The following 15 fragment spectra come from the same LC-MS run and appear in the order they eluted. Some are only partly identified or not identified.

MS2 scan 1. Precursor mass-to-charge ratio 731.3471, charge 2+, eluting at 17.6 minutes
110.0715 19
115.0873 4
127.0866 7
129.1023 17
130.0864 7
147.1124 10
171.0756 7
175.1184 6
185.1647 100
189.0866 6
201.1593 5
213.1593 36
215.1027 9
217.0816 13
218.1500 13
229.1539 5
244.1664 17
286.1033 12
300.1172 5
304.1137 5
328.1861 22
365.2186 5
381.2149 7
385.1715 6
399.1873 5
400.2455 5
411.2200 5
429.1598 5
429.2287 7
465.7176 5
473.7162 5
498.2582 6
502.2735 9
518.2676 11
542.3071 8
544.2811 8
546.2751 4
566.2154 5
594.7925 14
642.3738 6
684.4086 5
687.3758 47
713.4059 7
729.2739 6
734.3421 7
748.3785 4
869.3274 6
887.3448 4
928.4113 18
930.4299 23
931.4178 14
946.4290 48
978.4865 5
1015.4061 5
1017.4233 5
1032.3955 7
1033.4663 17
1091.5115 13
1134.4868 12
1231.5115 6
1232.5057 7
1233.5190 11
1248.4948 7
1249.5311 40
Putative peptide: LVDTSPDSEH(ox)FAK (prob. 65%) / something else (prob. 35%)
Assigned peaks: y1 (147.1124) | y2 (218.1500) | y3 (365.2186) | y4 (518.2676) | y6 (734.3421) | y8 (946.4290) | y8 2+ (473.7162) | y9 (1033.4663) | y10 (1134.4868) | y11 (1249.5311) | b2 (213.1593) | b3 (328.1861) | b4 (429.2287) | y1-H2O (129.1023) | y1-NH3 (130.0864) | y8-H2O (928.4113) | y11-H2O (1231.5115) | y11-NH3 (1232.5057) | b4-H2O (411.2200) | b5-H2O (498.2582) | a2 (185.1647) | int(TS-H2O) (171.0756) | int(TS) (189.0866) | int(VD) (215.1027) | int(DT) (217.0816) | int(DTS-H2O) (286.1033) | int(SPD) (300.1172) | int(DTS) (304.1137) | int(PDSE) (429.1598) | immonium H (110.0715)

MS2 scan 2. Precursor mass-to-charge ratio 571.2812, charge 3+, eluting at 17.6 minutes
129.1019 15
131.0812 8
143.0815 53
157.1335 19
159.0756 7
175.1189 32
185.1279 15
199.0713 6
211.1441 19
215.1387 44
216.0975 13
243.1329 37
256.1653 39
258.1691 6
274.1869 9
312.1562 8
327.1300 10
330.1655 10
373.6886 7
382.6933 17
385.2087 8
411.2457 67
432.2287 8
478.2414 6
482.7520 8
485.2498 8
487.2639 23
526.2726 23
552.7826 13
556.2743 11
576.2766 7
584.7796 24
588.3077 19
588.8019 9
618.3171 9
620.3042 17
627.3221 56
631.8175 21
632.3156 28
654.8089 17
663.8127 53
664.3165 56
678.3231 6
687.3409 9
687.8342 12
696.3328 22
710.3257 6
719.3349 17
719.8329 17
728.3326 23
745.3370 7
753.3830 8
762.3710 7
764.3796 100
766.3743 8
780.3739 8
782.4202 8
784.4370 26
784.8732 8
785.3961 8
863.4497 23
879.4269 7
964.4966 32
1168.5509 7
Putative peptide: AALESAGM(ox)TVHTDHVR isolated at M+1 (prob. 99%)
Modified residues: oxidation on M8
Matched intensity: 77%
Taxon: Pseudoramibacter alactolyticus
Assigned peaks: y1 (175.1189) | y2 (274.1869) | y3 (411.2457) | y4 (526.2726) | y5 (627.3221) | y6 (764.3796) | y6 2+ (382.6933) | y7 (863.4497) | y7 2+ (432.2287) | y8 (964.4966) | y8 2+ (482.7520) | y9 2+ (556.2743) | y10 (1168.5509) | y10 2+ (584.7796) | y11 2+ (620.3042) | y12 2+ (663.8127) | y13 2+ (728.3326) | y14 2+ (784.8732) | b2 (143.0815) | b3 (256.1653) | b4 (385.2087) | y6-H2O 2+ (373.6886) | y10-CH4SO 2+ (552.7826) | y12-CH4SO 2+ (631.8175) | y12-H2O 2+ (654.8089) | y13-CH4SO 2+ (696.3328) | b14-H2O 2+ (710.3257) | int(SA-CO) (131.0812) | int(AL-CO) (157.1335) | int(SA) (159.0756) | int(AL) (185.1279) | int(LE-CO) (215.1387) | int(SAG) (216.0975) | int(LE) (243.1329) | int(LES-H2O) (312.1562) | int(LES) (330.1655) | y12-CH4SO 2+ M+1 (632.3156) | y12 2+ M+1 (664.3165)

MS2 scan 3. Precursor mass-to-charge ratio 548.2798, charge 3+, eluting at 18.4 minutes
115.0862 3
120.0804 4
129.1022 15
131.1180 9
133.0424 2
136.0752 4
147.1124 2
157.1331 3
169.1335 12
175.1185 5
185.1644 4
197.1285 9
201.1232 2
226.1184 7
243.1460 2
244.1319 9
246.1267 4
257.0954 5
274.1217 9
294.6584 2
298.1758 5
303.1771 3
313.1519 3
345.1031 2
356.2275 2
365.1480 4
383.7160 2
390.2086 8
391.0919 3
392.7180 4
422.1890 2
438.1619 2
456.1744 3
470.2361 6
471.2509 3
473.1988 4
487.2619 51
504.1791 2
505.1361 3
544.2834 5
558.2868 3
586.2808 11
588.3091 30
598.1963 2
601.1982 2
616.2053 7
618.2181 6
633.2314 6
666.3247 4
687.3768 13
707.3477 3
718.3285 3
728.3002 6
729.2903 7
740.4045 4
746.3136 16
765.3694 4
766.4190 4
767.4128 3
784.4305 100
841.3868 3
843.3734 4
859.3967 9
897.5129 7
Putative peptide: IC(cam)N(deam)DNKIPVTPSGAR (prob. 75%) / IC(cam)NDN(deam)KIPVTPSGAR (prob. 20%)
The fragments leave the site open.
Taxon: Pseudoramibacter alactolyticus
Assigned peaks, assuming the first: y1 (175.1185) | y3 (303.1771) | y4 (390.2086) | y5 (487.2619) | y5 2+ (244.1319) | y6 (588.3091) | y6 2+ (294.6584) | y7 (687.3768) | y8 (784.4305) | y8 2+ (392.7180) | y9 (897.5129) | y14 2+ (765.3694) | b2 (274.1217) | b4 (504.1791) | b5 (618.2181) | b6 (746.3136) | b7 (859.3967) | y5-NH3 (470.2361) | y8-H2O (766.4190) | y8-H2O 2+ (383.7160) | b6-H2O (728.3002) | b6-NH3 (729.2903) | b6-NH3 2+ (365.1480) | b7-H2O (841.3868) | a2 (246.1267) | int(PV-CO) (169.1335) | int(PV) (197.1285) | int(VT) (201.1232) | int(NK) (243.1460) | int(PVT) (298.1758) | int(PSGA) (313.1519) | int(N(deam)DN) (345.1031) | int(NKI) (356.2275) | int(C(cam)N(deam)D) (391.0919) | int(N(deam)DNK) (473.1988) | int(C(cam)N(deam)DN) (505.1361) | immonium C(cam) (133.0424)

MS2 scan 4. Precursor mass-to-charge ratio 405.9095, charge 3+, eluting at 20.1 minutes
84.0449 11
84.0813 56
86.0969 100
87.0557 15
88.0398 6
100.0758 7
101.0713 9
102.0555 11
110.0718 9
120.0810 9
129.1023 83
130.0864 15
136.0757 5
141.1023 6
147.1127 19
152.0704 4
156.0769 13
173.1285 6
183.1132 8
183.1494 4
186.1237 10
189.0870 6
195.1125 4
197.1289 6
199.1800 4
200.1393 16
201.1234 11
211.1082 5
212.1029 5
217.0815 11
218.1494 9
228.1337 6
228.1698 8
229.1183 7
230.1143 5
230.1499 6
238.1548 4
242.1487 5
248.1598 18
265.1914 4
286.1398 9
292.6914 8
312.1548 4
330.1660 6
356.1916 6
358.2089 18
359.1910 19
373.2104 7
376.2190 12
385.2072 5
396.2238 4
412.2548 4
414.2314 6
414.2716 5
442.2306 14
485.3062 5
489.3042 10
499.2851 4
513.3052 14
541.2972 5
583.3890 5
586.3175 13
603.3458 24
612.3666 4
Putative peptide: VKVEGVNIQTK isolated at M+1 (prob. 99%)
Modified residues: none
Matched intensity: 66%
Taxon: Pseudoramibacter alactolyticus
Assigned peaks: y1 (147.1127) | y2 (248.1598) | y3 (376.2190) | y4 (489.3042) | y5 (603.3458) | b2 (228.1698) | b5 (513.3052) | b6 (612.3666) | y1-H2O (129.1023) | y1-NH3 (130.0864) | y2-H2O (230.1499) | y3-H2O (358.2089) | y3-NH3 (359.1910) | y5-NH3 (586.3175) | a5 (485.3062) | int(VEG) (286.1398) | int(NIQ) (356.1916) | int(VEGV) (385.2072) | int(KVEG) (414.2314) | immonium E-H2O (84.0449) | immonium K-NH3 (84.0813) | immonium L/I (86.0969) | immonium N (87.0557) | immonium Q (101.0713) | immonium E (102.0555)

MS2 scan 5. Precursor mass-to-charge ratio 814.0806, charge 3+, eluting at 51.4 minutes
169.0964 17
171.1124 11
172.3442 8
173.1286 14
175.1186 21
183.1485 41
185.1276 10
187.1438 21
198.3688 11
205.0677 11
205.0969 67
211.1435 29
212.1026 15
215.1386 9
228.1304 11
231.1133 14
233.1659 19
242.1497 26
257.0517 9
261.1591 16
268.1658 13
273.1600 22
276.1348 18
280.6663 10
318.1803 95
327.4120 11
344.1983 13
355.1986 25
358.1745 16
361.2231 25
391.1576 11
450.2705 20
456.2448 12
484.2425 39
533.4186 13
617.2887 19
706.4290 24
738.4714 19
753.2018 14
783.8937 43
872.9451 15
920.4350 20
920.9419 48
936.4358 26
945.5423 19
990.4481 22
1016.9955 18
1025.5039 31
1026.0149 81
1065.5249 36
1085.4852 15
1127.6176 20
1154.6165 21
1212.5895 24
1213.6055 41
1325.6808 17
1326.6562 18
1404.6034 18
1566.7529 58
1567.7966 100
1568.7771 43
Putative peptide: FGLAPLGSEPGSLFDEDKQGFVK isolated at M+2 (prob. 90%)
Modified residues: none
Matched intensity: 41%
Taxon: Pseudoramibacter alactolyticus
Assigned peaks: y4 (450.2705) | y6 (706.4290) | y9 (1065.5249) | y10 (1212.5895) | y11 (1325.6808) | y14 (1566.7529) | y14 2+ (783.8937) | y17 2+ (920.4350) | y19 2+ (1025.5039) | b2 (205.0969) | b3 (318.1803) | y19-NH3 2+ (1016.9955) | int(GLA) (242.1497) | int(PLG) (268.1658) | int(PLGS) (355.1986) | int(PLGSE) (484.2425) | int(PGSLFD) (617.2887) | y17 2+ M+1 (920.9419)

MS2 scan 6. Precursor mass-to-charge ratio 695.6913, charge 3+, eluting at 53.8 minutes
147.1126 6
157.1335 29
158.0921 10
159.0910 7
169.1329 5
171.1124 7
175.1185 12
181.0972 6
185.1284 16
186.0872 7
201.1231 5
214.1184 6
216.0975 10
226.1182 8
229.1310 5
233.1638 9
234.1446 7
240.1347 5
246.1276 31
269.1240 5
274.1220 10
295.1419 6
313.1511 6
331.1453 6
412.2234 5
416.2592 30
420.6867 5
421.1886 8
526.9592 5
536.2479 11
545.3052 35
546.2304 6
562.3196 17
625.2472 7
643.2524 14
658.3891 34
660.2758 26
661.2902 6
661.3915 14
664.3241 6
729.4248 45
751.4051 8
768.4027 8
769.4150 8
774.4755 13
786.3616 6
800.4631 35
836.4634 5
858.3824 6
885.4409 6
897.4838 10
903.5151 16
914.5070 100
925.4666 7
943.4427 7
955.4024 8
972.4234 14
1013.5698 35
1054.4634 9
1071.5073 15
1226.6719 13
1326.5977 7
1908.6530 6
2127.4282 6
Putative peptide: C(cam)LGTNNPTNVVNAAIEGLAR isolated at M+1 (prob. 99%)
Modified residues: carbamidomethylation on C1
Matched intensity: 70%
Taxon: Pseudoramibacter alactolyticus
Assigned peaks: y1 (175.1185) | y4 (416.2592) | y5 (545.3052) | y6 (658.3891) | y7 (729.4248) | y8 (800.4631) | y9 (914.5070) | y10 (1013.5698) | y12 (1226.6719) | b2 (274.1220) | b3 (331.1453) | b5 (546.2304) | b6 (660.2758) | b8 (858.3824) | b9 (972.4234) | b10 (1071.5073) | y1-NH3 (158.0921) | y2-NH3 (229.1310) | y9-NH3 (897.4838) | b6-NH3 (643.2524) | b9-NH3 (955.4024) | b10-NH3 (1054.4634) | a2 (246.1276) | int(AI-CO) (157.1335) | int(LG) (171.1124) | int(AI) (185.1284) | int(NA) (186.0872) | int(NV) (214.1184) | int(TN) (216.0975) | int(NPT-H2O) (295.1419) | int(NPT) (313.1511)

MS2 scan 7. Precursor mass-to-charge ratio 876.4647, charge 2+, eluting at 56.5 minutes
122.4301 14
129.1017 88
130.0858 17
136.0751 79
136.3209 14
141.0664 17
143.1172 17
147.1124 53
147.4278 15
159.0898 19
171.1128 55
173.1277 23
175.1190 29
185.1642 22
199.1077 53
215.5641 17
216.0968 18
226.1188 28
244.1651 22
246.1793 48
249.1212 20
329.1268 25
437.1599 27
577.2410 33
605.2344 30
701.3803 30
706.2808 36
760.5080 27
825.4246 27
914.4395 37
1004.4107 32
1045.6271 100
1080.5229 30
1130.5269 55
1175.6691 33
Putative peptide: TPAC(cam)FEPVLDYIVVK isolated at M+1 (prob. 99%)
Modified residues: carbamidomethylation on C4
Matched intensity: 61%
Taxon: Pseudoramibacter alactolyticus
Assigned peaks: y1 (147.1124) | y2 (246.1793) | y9 (1045.6271) | y14 2+ (825.4246) | b2 (199.1077) | b5 (577.2410) | b6 (706.2808) | b10 (1130.5269) | y1-H2O (129.1017) | y1-NH3 (130.0858) | a2 (171.1128) | int(PAC(cam)) (329.1268) | int(PAC(cam)FE) (605.2344) | int(PVLDYI) (701.3803) | immonium Y (136.0751)

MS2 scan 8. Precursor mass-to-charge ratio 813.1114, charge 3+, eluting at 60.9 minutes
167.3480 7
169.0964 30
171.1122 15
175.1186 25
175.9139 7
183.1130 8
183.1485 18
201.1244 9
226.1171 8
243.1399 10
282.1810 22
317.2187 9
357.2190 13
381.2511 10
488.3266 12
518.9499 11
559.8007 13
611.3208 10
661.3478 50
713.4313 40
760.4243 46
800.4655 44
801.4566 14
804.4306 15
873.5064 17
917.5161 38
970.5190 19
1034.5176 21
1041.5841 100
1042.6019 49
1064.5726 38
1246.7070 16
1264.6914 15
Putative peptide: GIYGIKGDLFLSMPAIVGASGIEK isolated at M+1 (prob. 90%)
Modified residues: none
Matched intensity: 57%
Taxon: Pseudoramibacter alactolyticus
Assigned peaks: y7 (661.3478) | y8 (760.4243) | y9 (873.5064) | y11 (1041.5841) | b2 (171.1122) | b8 (804.4306) | b9 (917.5161) | b10 (1064.5726) | b12 (1264.6914) | b12-H2O (1246.7070) | int(PA) (169.0964) | int(LS-H2O) (183.1130) | int(LS) (201.1244) | int(PAI) (282.1810) | int(PAIV) (381.2511)

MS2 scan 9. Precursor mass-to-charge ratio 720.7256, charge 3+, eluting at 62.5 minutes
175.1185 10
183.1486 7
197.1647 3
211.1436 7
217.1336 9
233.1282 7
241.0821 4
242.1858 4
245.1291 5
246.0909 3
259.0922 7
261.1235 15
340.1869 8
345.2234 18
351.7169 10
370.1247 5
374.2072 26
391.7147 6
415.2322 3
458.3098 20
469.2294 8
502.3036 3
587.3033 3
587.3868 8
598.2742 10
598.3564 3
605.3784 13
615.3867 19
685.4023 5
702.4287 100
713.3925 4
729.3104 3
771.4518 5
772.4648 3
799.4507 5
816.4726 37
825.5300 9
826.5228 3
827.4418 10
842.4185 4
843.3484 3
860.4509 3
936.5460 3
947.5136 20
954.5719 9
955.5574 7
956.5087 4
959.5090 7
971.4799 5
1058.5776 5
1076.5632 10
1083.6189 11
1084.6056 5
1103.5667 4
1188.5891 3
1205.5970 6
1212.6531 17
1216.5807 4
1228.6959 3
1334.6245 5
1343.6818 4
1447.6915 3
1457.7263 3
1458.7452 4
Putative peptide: KLPYLPLEEEMNPFLGLR isolated at M+1 (prob. 99%)
Modified residues: none
Matched intensity: 83%
Taxon: Pseudoramibacter alactolyticus
Assigned peaks: y1 (175.1185) | y3 (345.2234) | y4 (458.3098) | y5 (605.3784) | y6 (702.4287) | y6 2+ (351.7169) | y7 (816.4726) | y8 (947.5136) | y9 (1076.5632) | y10 (1205.5970) | y11 (1334.6245) | y16 2+ (959.5090) | b2 (242.1858) | b4 (502.3036) | b5 (615.3867) | b7 (825.5300) | b8 (954.5719) | b9 (1083.6189) | b10 (1212.6531) | b11 (1343.6818) | b12 (1457.7263) | y6-NH3 (685.4023) | y7-NH3 (799.4507) | y10-NH3 (1188.5891) | b5-NH3 (598.3564) | b8-H2O (936.5460) | b14-H2O 2+ (842.4185) | int(LP-CO) (183.1486) | int(LP) (211.1436) | int(PF-CO) (217.1336) | int(PY-CO) (233.1282) | int(EE-H2O) (241.0821) | int(PF) (245.1291) | int(MN) (246.0909) | int(EE) (259.0922) | int(PY) (261.1235) | int(PLE) (340.1869) | int(LPY) (374.2072) | int(PFLG) (415.2322) | int(PLEE) (469.2294) | int(PLEEE) (598.2742) | int(PLEEEM) (729.3104)

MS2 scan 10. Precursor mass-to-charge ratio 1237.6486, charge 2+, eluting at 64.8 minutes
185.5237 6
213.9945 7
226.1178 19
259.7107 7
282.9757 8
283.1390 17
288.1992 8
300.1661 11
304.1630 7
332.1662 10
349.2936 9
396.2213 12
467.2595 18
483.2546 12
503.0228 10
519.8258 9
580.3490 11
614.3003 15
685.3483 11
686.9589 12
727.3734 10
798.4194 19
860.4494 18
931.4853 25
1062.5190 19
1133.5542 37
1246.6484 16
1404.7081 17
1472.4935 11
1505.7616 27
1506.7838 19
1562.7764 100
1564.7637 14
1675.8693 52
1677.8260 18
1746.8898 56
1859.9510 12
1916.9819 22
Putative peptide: MISPQGIAIGTSAIAMAGAESEVLR isolated at M+1 (prob. 99%)
Modified residues: none
Matched intensity: 74%
Taxon: Pseudoramibacter alactolyticus
Assigned peaks: y2 (288.1992) | y8 (860.4494) | y9 (931.4853) | y10 (1062.5190) | y11 (1133.5542) | y12 (1246.6484) | y14 (1404.7081) | y15 (1505.7616) | y16 (1562.7764) | y17 (1675.8693) | y18 (1746.8898) | y20 (1916.9819) | b3 (332.1662) | b6 (614.3003) | b7 (727.3734) | b8 (798.4194) | a3 (304.1630) | int(PQ) (226.1178) | int(PQG) (283.1390) | int(PQGI) (396.2213) | int(PQGIA) (467.2595)

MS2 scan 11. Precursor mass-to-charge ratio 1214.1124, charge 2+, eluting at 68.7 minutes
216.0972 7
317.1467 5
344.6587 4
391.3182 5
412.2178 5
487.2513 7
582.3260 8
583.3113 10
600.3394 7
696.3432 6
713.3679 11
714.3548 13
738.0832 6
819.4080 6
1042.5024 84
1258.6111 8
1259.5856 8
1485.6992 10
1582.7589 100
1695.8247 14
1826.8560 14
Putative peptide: TNTLGIMIPNITDPFYTEMVR isolated at M+1 (prob. 90%)
Modified residues: none
Matched intensity: 87%
Taxon: Pseudoramibacter alactolyticus
Assigned peaks: y8 (1042.5024) | y12 (1485.6992) | y13 (1582.7589) | y14 (1695.8247) | y15 (1826.8560) | b2 (216.0972) | b3 (317.1467) | b5 (487.2513) | b6 (600.3394) | b4-H2O (412.2178) | b6-H2O (582.3260) | b6-NH3 (583.3113) | b7-H2O (713.3679) | b7-NH3 (714.3548)

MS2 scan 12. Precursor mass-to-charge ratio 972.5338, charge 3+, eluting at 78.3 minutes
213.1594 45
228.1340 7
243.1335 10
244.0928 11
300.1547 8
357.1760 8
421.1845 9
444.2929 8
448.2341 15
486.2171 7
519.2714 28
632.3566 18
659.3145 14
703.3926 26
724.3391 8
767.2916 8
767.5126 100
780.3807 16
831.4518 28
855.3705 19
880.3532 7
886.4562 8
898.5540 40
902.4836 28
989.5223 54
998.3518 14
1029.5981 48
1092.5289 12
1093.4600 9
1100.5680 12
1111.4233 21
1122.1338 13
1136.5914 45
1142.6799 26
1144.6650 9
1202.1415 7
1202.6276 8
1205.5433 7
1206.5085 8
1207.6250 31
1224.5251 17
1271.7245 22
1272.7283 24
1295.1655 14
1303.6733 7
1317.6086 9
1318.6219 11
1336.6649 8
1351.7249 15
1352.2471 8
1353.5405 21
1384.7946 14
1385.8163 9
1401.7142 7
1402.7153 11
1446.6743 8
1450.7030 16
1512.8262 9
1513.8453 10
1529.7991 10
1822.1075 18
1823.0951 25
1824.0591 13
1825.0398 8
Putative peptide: VLIGEC(cam)PADHPLVQ(deam)IELMMPILGIVR isolated at M+1 (prob. 75%) / VLIGEC(cam)PADHPLVQIELMMPILGIVR isolated at M+2 (prob. 15%)
The 1 Da shift has two readings: isotope or deamidation.
Taxon: Pseudoramibacter alactolyticus
Assigned peaks, assuming the first: y4 (444.2929) | y7 (767.5126) | y8 (898.5540) | y9 (1029.5981) | y10 (1142.6799) | y11 (1271.7245) | y12 (1384.7946) | y13 (1513.8453) | y20 2+ (1122.1338) | y21 2+ (1202.1415) | y23 2+ (1295.1655) | y24 2+ (1351.7249) | b2 (213.1594) | b10 (1092.5289) | b13 (1401.7142) | int(IGE) (300.1547) | int(PADH) (421.1845) | y11 M+1 (1272.7283) | b13 M+1 (1402.7153)

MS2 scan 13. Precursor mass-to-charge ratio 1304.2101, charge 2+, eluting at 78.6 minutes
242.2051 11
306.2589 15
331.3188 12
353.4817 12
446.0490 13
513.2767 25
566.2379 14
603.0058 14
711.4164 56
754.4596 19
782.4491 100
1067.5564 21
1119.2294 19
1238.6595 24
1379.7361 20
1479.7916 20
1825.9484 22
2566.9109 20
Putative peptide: RLQDVVAPQKEDVLQAIDDLLDL isolated at M+1 (prob. 60%) / something else (prob. 40%)
Assigned peaks: b4 (513.2767) | b6 (711.4164) | b7 (782.4491) | b12 (1379.7361) | b19 2+ (1067.5564) | a7 (754.4596)

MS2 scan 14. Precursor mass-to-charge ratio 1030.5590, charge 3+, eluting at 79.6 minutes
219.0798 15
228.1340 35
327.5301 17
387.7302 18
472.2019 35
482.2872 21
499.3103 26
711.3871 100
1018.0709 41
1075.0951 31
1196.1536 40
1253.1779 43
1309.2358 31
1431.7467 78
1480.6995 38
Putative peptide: NIDELLENILLVAEIEELKADPDRPAR isolated at M+1 (prob. 60%) / something else (prob. 40%)
Assigned peaks: y4 (499.3103) | y6 (711.3871) | y18 2+ (1018.0709) | y21 2+ (1196.1536) | y23 2+ (1309.2358) | b2 (228.1340) | b4 (472.2019) | y4-NH3 (482.2872)

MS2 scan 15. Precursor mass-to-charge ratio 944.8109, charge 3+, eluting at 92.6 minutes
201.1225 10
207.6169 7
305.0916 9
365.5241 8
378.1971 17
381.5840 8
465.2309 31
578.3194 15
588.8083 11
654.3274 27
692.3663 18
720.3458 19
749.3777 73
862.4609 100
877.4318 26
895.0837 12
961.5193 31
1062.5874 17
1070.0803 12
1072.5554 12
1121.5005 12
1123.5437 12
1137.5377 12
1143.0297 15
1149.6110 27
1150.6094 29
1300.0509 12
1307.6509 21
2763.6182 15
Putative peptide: VAFPATNFGPSFAMMLSTVIGNISSSGK isolated at M+1 (prob. 90%)
Modified residues: none
Matched intensity: 63%
Taxon: Pseudoramibacter alactolyticus
Assigned peaks: y4 (378.1971) | y5 (465.2309) | y6 (578.3194) | y7 (692.3663) | y8 (749.3777) | y9 (862.4609) | y10 (961.5193) | y11 (1062.5874) | y12 (1149.6110) | b13 (1307.6509) | int(LS) (201.1225) | y12 M+1 (1150.6094)

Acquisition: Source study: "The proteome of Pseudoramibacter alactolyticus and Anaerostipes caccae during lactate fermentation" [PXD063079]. Species listed for the study: Anaerostipes caccae and Pseudoramibacter alactolyticus. Conditions of this sample: material: cells; time: mid-exponential phase. Enzymatic digestion was performed using trypsin. Spectra were recorded on Q Exactive using HCD fragmentation.